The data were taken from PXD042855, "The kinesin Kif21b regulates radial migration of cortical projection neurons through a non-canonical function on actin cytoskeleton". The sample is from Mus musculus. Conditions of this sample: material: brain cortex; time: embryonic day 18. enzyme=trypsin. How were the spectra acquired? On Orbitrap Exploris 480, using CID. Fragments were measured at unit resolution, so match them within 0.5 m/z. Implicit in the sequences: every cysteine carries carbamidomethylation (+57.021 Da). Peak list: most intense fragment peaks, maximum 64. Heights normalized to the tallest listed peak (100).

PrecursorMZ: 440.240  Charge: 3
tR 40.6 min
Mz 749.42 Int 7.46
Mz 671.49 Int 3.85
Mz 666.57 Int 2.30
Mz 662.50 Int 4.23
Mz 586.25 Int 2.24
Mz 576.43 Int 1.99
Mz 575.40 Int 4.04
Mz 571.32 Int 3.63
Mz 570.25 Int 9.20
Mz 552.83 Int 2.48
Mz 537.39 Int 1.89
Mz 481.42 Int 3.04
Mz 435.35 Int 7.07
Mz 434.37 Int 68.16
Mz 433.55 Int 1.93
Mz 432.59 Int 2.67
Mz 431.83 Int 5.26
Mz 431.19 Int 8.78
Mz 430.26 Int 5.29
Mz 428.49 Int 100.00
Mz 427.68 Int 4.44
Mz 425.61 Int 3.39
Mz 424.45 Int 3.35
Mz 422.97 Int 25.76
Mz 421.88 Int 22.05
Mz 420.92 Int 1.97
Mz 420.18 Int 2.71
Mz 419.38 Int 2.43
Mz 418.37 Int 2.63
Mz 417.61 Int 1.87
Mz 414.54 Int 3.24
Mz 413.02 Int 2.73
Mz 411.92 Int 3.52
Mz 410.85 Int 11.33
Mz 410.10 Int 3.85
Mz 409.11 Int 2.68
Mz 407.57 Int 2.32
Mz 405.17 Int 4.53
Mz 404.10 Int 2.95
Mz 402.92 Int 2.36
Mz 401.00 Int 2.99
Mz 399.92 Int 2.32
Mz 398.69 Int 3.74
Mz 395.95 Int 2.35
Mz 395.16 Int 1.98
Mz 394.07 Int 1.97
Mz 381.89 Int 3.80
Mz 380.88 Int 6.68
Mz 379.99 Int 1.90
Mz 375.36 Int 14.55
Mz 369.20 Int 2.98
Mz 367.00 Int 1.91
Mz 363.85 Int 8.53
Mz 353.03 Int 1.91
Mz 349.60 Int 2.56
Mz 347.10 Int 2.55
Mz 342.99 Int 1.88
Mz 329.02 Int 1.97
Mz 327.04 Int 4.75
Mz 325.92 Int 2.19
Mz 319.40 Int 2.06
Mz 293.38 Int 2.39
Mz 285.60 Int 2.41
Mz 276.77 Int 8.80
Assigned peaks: y5 (575.40); y6 (662.50); y7 (749.42); y7++ (375.36); y8++ (410.85); b5 (570.25); b5-H2O++ (276.77); b7-H2O++ (363.85); precursor-H2O+++ (434.37); b5 isotope (571.32); y5 isotope (576.43)
Rank 1: HIFTASSDLTVK, firm
Mods: none
Chemical formula: C59H95N15O19
Explained intensity: 32%
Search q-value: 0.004
Organism: Mus musculus
Residues whose order the peaks leave open: H1-T4, D8-K12